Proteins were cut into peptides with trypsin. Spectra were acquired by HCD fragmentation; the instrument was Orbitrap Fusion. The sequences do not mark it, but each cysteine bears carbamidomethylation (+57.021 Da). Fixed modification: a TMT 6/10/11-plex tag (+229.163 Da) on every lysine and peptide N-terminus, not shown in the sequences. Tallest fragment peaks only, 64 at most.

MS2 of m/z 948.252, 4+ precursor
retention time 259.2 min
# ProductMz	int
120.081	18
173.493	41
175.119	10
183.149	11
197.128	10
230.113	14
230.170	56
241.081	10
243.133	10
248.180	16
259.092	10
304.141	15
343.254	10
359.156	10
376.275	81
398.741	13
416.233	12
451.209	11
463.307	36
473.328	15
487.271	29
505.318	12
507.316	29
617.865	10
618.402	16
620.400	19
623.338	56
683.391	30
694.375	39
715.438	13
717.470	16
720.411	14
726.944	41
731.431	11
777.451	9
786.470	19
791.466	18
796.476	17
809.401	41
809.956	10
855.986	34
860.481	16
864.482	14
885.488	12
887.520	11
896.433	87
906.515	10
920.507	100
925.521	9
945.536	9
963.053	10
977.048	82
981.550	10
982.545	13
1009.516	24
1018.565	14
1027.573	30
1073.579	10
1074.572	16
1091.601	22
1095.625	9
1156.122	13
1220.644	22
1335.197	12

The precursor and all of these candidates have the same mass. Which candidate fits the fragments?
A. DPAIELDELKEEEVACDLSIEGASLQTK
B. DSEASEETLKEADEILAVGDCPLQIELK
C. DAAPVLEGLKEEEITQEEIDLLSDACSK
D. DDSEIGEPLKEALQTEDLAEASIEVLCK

C, that is, DAAPVLEGLKEEEITQEEIDLLSDACSK.

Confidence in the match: confident
Peak identities: 376.28 [y1+]; 463.31 [y2+]; 623.34 [y3+]; 694.38 [y4+]; 809.40 [y5+]; 896.43 [y6+]; 1009.52 [y7+]; 416.23 [b2+]; 487.27 [b3+]; 683.39 [b5+]; 796.48 [b6+]; 925.52 [b7+]; 982.55 [b8+]; 1095.63 [b9+]; 726.94 [b10++]; 791.47 [b11++]; 855.99 [b12++]; 920.51 [b13++]; 977.05 [b14++]; 1027.57 [b15++]; 1091.60 [b16++]; 1156.12 [b17++]; 1220.64 [b18++]; 1018.57 [b15-H2O++]; 197.13 [int(PV)]; 230.11 [int(TQ)]; 241.08 [int(EE-H2O)]; 243.13 [int(LE)]; 259.09 [int(EE)]; 359.16 [int(TQE)]; 230.17 [whole tag]